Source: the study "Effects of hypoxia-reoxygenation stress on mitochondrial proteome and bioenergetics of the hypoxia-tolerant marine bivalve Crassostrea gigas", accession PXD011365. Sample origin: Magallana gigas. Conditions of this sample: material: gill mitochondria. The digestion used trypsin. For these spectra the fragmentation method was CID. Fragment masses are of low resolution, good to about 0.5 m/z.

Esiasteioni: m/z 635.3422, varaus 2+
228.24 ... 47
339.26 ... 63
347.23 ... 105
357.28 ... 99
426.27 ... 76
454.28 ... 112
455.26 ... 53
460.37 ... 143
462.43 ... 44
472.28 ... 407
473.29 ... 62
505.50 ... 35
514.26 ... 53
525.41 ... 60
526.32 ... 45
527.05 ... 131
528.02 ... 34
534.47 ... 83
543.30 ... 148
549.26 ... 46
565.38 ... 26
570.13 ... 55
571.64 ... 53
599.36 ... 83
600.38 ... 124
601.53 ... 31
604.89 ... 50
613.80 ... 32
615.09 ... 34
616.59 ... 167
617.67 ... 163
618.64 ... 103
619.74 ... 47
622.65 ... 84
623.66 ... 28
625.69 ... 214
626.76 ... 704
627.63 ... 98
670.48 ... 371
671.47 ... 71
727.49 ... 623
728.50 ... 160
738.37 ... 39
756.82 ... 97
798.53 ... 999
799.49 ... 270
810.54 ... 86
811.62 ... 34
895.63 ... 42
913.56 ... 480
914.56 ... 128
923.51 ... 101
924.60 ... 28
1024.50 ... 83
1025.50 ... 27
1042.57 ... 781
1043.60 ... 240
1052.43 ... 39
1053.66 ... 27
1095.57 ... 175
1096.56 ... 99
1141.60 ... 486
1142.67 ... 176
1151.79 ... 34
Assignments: 798.53 = y8; 1042.57 = y10; 626.76 = precursor-H2O^2; 727.49 = y7; 1141.60 = y11; 913.56 = y9; 472.28 = b4; 670.48 = y6; 799.49 = y8 isotope; 1043.60 = y10 isotope; 1142.67 = y11 isotope; 1095.57 = b11; 728.50 = y7 isotope; 543.30 = b5; 460.37 = y4; 914.56 = y9 isotope; 600.38 = b6; 454.28 = b4-H2O; 347.23 = y3; 923.51 = b9; 1096.56 = b11 isotope; 357.28 = b3; 810.54 = b8; 1024.50 = y10-H2O; 671.47 = y6 isotope; 339.26 = b3-H2O; 473.29 = b4 isotope; 525.41 = b5-H2O; 228.24 = b2; 811.62 = b8 isotope; 601.53 = b6 isotope; 924.60 = b9 isotope
Sequence: KVEDAGPILGDR
Probability: 99%
Mods: none
Calculated monoisotopic mass: 1268.6725 Da
Bond coverage: 9 of 11
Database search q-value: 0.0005